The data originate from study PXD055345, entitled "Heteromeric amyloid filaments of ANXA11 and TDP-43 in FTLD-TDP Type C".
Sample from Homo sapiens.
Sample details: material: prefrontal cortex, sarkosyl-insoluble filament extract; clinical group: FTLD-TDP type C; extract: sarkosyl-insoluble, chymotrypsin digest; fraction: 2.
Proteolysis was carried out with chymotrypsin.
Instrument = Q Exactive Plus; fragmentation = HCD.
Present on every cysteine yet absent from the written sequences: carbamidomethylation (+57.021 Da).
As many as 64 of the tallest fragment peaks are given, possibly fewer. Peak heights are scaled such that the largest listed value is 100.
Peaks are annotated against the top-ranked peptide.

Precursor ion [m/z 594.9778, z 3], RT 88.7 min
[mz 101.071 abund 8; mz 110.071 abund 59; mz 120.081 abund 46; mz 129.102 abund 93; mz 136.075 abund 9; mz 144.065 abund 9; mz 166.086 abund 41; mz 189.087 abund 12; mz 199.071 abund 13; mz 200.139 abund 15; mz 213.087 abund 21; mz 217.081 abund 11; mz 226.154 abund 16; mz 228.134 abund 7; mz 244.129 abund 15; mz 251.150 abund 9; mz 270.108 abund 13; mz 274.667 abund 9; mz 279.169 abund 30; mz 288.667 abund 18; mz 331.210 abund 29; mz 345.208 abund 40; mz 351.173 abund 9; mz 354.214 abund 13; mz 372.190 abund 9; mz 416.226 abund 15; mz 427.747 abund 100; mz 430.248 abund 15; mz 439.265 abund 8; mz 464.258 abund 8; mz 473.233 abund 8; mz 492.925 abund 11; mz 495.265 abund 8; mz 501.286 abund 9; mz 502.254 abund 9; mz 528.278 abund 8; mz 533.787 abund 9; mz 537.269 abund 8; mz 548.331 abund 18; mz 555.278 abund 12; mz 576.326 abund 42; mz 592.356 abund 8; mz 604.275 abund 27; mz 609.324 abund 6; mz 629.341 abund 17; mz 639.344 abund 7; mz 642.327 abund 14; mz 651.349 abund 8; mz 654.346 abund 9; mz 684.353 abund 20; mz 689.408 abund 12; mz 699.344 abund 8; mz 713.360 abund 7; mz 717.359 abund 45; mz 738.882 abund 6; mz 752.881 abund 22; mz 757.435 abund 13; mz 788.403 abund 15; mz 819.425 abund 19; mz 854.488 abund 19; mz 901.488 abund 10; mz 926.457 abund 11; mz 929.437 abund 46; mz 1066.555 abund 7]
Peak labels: y1 +F at 166.09; y2 +I at 279.17; y3 +H at 416.23; y5 +NV at 629.34; y6 +K at 757.44; y7 +P at 854.49; y7²⁺ at 427.75; y9²⁺ +PD at 533.79; b2 +DT at 217.08; b5 +AKG at 473.23; b6 +M at 604.28; b7 +L at 717.36; b9 +PD at 929.44; b13²⁺ at 684.35; b14²⁺ +H at 752.88; b2-H2O at 199.07; b3-H2O at 270.11; b7-H2O at 699.34; a2 at 189.09; int(AK) at 200.14; int(PD) at 213.09; int(PK) at 226.15; int(HI) at 251.15; int(KGML) at 430.25; int(PKNV) at 439.27; int(NVHI) at 464.26; int(PKNVH) at 576.33; int(PDPKNV) at 651.35; int(PKNVHI) at 689.41; imm H at 110.07; imm F at 120.08
Best candidate: DTAKGMLPDPKNVHIF
Reliability: very strong, 99%
Alternatives: none in contention
Modifications: none
Calculated mass: 1781.9134 Da
Precursor mass error: -1.0 ppm
Intensity explained: 61%
Bond coverage: 10 of 15
Residues the ladder does not order: D1-T2, A3-G5, P8-D9, N12-V13
Further peaks fit a co-eluting peptide: SGVQPGIGTEVF, charge 2, m/z 595.81; its peaks: b3 at 244.13; b4 at 372.19; b7 at 639.34; y8 at 819.43; b10 at 926.46